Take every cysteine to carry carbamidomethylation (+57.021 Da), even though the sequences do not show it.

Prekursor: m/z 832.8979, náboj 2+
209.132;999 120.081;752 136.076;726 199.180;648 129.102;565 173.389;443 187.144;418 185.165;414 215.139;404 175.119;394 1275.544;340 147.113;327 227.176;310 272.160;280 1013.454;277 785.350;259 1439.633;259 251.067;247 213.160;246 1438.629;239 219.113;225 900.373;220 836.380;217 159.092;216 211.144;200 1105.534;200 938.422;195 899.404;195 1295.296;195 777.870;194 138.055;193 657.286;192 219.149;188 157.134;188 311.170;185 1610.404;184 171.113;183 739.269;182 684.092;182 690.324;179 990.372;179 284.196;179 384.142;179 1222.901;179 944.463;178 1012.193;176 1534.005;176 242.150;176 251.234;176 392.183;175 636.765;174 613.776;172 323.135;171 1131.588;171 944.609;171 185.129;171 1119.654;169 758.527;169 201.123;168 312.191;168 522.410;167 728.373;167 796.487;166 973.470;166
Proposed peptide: ILYDFLDQSEM[Oxidation]FK
Confidence in the match: 0.99
Molecular formula: C77H113N15O24S
Monoisotopic mass: 1663.7804 Da
Mass error: +0.5 ppm
Backbone bonds with an ion: 7 of 12
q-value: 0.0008
Explained peaks: 120.081: Imm-F, 136.076: Imm-Y, 199.180: a2, 129.102: y1-18, 1275.544: y10, 147.113: y1, 227.176: b2, 1013.454: y8, 785.350: y6, 1439.633: y11 iso1, 1438.629: y11, 900.373: y7, 836.380: y7-64, 657.286: y5, 392.183: int. LYD

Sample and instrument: Conditions of this sample: organism: human gut microbiota; material: fecal microbes (stool). Protein cleavage by trypsin. Mass spectrometer: Orbitrap Fusion. Fragmentation method: HCD.